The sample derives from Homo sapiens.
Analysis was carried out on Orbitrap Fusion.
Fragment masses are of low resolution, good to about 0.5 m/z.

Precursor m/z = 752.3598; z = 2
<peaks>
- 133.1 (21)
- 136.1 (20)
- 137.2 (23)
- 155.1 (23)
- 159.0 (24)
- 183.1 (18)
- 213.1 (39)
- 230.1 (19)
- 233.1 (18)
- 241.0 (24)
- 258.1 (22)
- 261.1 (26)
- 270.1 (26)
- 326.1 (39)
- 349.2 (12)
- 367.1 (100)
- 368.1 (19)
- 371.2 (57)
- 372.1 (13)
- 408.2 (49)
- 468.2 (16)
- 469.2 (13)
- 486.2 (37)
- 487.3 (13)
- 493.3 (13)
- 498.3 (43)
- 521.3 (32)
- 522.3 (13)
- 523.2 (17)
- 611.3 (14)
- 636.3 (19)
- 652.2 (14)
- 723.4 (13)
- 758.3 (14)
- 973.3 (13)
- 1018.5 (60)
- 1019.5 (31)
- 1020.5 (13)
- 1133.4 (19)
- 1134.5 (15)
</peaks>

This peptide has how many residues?
Number of residues: 12.

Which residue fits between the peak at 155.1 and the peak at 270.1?
A gap of 115.0 fits aspartate (D), residue mass 115.0.

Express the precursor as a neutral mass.
Neutral mass: 1502.705 Da; formula: (m/z − 1.00728) × 2.

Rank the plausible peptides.
C[Carbamidomethyl]PLDPYFIMPDK[Label:13C(6)15N(2)], 0.99

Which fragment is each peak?
367.1 y3, 1018.5 y8, 371.2 b3, 498.3 y4, 486.2 b4, 1019.5 y8 isotope, 270.1 y2, 137.2 y1-H2O, 155.1 y1, 258.1 b2, 133.1 a1, 136.1 immonium Y, 368.1 y3 isotope, 230.1 a2, 1133.4 y9, 468.2 b4-H2O, 1134.5 y9 isotope, 758.3 y6, 611.3 y5, 487.3 b4 isotope, 372.1 b3 isotope, 349.2 y3-H2O

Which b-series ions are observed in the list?
b2, b3 and b4.

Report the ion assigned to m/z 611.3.
The signal at m/z 611.3 is annotated y5: the last 5 residues (IMPDK), charge 1+.

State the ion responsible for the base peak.
The signal at m/z 367.1 is annotated y3: the last 3 residues (PDK), charge 1+.